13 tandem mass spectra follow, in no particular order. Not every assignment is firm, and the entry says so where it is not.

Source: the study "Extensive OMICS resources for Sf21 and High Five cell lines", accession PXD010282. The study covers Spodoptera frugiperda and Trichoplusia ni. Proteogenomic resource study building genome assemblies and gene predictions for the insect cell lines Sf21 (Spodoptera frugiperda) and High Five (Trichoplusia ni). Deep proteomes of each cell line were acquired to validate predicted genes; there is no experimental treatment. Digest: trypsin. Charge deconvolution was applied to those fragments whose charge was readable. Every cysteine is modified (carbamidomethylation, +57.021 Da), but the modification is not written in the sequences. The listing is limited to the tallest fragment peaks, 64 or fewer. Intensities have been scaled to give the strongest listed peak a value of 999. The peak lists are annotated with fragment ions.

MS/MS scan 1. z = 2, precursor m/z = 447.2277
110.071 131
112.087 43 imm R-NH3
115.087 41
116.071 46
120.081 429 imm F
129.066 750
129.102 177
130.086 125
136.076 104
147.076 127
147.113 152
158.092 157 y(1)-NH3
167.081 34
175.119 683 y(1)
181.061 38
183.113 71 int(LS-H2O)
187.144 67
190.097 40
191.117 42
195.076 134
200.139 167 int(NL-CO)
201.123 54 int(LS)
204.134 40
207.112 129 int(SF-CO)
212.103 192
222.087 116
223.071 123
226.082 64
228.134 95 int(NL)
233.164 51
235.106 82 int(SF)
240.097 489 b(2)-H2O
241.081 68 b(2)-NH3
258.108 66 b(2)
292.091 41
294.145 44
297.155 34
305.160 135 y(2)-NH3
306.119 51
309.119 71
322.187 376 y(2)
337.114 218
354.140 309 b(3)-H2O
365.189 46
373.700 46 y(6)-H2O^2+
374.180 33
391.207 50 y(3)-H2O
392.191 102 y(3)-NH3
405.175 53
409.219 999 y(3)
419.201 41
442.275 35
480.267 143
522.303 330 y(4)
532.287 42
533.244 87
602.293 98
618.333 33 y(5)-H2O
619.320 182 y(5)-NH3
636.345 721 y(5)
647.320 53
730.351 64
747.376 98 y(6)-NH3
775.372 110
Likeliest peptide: EQNLSFR
How sure: high, 90%

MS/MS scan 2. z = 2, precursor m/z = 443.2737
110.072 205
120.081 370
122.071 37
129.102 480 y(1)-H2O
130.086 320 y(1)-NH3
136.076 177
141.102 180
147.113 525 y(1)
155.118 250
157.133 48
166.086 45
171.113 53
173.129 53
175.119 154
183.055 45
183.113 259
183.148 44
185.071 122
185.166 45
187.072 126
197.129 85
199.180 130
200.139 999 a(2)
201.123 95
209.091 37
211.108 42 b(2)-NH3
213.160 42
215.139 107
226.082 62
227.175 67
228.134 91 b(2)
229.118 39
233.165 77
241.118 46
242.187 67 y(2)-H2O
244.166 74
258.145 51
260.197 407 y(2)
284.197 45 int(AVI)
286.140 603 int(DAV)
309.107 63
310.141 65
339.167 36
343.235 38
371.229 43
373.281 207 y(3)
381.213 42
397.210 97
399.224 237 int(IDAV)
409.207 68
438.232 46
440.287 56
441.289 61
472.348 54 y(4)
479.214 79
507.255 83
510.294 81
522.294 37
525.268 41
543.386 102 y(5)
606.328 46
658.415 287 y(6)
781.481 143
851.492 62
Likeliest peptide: NIDAVILK
How sure: high, 95%

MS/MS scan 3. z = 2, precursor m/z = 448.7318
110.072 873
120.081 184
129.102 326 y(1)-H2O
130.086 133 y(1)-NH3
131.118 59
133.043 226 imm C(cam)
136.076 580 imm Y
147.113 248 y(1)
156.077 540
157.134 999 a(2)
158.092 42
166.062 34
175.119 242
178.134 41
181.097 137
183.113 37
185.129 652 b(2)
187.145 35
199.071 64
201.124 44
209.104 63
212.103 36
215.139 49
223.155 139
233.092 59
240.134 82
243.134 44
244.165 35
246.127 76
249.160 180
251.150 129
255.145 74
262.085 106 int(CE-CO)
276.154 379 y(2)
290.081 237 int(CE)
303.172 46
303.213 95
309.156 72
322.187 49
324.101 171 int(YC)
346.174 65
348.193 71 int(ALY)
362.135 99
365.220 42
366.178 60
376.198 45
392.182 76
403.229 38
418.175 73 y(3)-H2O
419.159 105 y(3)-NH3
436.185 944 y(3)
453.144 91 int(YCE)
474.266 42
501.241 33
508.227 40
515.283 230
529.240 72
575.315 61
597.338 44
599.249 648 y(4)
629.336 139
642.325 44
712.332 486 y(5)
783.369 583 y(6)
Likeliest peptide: IALYCEK
How sure: very high, 99%

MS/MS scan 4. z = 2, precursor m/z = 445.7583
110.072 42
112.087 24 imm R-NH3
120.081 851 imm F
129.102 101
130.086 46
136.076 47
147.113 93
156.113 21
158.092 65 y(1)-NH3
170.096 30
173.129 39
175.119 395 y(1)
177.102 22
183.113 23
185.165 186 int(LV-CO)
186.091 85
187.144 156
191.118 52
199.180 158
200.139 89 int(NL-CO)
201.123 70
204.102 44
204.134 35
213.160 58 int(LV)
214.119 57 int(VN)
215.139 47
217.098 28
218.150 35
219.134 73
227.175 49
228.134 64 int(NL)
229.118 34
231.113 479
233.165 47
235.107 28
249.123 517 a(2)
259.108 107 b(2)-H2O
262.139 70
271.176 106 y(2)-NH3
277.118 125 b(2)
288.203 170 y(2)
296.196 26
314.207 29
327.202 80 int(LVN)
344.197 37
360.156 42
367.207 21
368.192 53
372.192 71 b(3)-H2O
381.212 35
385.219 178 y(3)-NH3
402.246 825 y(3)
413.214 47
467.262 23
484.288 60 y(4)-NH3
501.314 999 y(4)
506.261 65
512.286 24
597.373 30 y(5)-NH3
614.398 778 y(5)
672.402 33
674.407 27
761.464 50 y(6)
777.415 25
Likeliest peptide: EFLVNLR
How sure: very high, 98%

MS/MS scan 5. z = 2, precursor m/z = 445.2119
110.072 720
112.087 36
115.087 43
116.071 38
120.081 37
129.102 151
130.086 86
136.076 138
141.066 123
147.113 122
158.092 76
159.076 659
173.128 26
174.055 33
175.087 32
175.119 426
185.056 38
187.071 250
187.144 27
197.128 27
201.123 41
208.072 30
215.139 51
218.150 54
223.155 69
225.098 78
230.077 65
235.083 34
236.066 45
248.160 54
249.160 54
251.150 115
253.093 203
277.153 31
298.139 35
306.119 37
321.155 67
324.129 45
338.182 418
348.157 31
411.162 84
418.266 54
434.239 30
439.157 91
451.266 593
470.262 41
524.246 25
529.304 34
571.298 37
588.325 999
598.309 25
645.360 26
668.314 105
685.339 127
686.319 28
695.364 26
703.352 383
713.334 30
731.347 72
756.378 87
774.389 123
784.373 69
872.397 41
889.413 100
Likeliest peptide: no confident match

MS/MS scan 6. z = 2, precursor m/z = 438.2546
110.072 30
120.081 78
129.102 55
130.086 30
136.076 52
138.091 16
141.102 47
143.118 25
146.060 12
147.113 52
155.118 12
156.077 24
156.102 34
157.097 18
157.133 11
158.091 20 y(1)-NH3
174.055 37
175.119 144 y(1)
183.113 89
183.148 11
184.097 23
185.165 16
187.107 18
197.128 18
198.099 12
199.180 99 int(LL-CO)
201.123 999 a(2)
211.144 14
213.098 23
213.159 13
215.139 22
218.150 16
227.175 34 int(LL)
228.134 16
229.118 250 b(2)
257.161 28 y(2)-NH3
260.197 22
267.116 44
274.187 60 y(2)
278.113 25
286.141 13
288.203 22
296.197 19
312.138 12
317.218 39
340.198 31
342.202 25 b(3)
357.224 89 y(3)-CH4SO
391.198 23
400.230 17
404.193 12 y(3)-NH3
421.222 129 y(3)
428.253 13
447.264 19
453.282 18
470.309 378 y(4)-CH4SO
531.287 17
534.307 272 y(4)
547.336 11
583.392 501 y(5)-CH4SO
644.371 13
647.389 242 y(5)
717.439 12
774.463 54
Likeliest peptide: DLLLM[Oxidation]VR
How sure: high, 85%
Close rivals: anything else, very low, 15%

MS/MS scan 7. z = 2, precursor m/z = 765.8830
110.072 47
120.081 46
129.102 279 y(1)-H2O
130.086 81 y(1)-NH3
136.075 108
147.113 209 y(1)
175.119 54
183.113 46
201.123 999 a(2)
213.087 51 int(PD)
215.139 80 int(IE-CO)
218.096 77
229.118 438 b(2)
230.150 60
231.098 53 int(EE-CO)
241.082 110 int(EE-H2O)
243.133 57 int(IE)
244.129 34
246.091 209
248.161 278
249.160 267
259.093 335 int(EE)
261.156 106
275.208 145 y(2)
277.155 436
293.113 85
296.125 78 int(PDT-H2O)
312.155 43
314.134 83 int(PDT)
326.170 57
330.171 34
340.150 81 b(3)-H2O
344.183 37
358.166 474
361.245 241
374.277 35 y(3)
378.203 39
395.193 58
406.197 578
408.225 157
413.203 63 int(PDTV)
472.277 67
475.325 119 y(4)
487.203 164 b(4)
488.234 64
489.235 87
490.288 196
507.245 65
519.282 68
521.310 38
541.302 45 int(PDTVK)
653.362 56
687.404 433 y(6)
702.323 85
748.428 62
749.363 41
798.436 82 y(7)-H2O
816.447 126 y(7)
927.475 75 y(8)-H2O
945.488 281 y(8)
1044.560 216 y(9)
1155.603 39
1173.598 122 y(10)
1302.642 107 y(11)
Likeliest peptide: DIEEVEEPDTVKK
How sure: very high, 99%

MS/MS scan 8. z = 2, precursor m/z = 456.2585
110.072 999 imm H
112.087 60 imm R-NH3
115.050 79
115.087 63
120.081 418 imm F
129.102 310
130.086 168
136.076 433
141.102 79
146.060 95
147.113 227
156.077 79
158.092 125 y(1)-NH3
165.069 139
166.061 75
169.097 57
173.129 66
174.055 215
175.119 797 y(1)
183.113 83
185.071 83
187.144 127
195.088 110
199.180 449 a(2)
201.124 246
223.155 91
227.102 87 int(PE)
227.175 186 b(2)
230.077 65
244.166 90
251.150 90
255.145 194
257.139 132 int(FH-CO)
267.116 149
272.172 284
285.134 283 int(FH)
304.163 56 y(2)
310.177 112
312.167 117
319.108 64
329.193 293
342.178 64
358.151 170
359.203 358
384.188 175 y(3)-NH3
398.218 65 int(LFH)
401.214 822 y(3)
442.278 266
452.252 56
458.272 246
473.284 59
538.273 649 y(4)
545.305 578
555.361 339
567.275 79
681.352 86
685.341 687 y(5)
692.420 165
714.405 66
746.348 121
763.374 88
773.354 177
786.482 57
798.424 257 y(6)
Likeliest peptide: ILFHPER
How sure: high, 95%

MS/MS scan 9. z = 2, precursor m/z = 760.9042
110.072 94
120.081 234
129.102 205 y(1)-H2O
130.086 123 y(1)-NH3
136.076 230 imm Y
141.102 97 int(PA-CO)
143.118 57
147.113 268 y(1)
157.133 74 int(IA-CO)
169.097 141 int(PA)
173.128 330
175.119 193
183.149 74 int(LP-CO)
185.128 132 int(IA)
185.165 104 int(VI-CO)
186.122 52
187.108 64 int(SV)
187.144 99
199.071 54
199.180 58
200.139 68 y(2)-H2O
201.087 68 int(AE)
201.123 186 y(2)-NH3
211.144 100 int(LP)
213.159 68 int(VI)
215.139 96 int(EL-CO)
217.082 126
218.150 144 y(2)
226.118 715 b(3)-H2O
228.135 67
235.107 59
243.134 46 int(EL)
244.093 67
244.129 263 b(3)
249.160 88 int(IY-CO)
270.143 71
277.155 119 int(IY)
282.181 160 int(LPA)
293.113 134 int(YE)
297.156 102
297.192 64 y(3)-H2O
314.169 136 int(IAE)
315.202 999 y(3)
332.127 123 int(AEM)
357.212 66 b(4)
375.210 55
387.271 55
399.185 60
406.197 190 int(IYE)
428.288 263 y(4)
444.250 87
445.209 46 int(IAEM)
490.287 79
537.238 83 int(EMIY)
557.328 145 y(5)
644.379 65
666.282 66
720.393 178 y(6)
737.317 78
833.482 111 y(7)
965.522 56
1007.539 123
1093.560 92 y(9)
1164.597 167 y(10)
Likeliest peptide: GSVIAEMIYELPAK
How sure: very high, 99%

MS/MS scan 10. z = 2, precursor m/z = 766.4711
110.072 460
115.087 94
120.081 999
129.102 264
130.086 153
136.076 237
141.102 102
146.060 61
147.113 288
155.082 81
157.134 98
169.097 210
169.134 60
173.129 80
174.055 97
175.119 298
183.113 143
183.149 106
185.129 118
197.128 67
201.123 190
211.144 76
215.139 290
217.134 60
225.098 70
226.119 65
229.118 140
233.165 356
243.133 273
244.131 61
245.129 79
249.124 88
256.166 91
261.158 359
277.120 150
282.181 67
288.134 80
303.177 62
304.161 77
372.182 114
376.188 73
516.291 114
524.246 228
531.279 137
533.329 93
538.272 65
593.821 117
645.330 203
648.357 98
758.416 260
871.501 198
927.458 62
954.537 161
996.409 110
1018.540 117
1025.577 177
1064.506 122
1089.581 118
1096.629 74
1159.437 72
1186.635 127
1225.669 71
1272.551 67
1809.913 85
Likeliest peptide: unknown

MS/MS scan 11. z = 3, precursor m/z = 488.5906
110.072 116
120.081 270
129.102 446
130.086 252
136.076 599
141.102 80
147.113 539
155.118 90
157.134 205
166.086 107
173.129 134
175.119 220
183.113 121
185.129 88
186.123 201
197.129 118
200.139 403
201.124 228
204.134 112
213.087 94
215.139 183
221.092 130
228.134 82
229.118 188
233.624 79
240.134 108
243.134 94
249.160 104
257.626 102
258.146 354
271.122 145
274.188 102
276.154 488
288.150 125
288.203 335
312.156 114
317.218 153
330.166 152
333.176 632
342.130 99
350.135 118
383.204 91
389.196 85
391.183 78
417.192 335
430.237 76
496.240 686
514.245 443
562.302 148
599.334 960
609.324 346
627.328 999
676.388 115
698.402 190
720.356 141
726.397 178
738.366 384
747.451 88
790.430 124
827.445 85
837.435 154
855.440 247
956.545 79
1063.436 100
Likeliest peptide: no confident match

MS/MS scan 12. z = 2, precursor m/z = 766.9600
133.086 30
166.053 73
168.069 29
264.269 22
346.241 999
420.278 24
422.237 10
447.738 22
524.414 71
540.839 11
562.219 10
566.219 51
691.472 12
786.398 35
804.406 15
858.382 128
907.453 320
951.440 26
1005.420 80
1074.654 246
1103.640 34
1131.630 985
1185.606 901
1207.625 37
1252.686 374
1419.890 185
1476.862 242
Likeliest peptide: unidentified

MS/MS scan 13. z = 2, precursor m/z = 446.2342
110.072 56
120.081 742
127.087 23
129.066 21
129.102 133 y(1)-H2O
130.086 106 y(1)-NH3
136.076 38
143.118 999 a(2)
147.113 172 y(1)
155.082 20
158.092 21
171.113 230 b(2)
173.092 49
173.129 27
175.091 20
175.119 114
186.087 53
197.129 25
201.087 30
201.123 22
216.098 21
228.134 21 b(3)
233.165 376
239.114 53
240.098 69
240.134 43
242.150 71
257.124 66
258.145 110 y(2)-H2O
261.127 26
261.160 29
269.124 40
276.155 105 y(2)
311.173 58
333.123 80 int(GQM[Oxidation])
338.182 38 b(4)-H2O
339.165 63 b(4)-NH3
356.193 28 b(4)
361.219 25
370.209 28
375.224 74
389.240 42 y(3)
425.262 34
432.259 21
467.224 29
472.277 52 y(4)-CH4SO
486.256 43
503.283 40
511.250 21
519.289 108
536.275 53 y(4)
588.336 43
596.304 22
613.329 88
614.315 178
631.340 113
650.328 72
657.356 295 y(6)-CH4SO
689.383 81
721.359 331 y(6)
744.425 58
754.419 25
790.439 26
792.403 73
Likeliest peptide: GIGQM[Oxidation]LEK
How sure: high, 95%